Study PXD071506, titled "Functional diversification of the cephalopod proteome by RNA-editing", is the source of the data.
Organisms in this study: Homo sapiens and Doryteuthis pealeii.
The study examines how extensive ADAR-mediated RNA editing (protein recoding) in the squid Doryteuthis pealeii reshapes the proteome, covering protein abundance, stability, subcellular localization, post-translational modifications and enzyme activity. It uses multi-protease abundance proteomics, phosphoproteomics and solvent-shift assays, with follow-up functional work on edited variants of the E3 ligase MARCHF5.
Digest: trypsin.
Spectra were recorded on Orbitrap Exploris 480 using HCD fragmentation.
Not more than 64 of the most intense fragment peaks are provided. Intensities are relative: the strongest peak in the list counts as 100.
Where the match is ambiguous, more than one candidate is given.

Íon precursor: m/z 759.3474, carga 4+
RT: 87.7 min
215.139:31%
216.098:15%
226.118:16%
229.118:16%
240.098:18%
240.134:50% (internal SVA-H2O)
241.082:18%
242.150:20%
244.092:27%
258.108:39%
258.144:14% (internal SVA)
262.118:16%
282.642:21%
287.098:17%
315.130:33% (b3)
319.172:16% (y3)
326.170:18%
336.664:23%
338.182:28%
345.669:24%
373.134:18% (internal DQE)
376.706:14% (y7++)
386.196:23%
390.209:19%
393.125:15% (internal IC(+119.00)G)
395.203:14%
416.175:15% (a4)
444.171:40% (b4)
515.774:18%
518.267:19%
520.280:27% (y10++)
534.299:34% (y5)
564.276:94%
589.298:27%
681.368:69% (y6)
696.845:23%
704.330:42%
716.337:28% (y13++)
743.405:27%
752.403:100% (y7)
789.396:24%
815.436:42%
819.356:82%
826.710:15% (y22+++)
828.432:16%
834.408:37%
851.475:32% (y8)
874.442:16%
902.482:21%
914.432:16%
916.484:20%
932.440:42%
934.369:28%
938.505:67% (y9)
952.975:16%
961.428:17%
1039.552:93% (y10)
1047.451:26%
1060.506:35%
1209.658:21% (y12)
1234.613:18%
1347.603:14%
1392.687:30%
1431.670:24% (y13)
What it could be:
1) ADQEIGM(+15.99)YSHDNIIC(+119.00)GITSVAFSKSGR (high)
Modified residues: oxidation on M7 and cysteinylation on C15
Calculated mass: 3033.3630 Da
Precursor error: -0.8 ppm
Explained intensity: 39%
Bond coverage: 12 of 26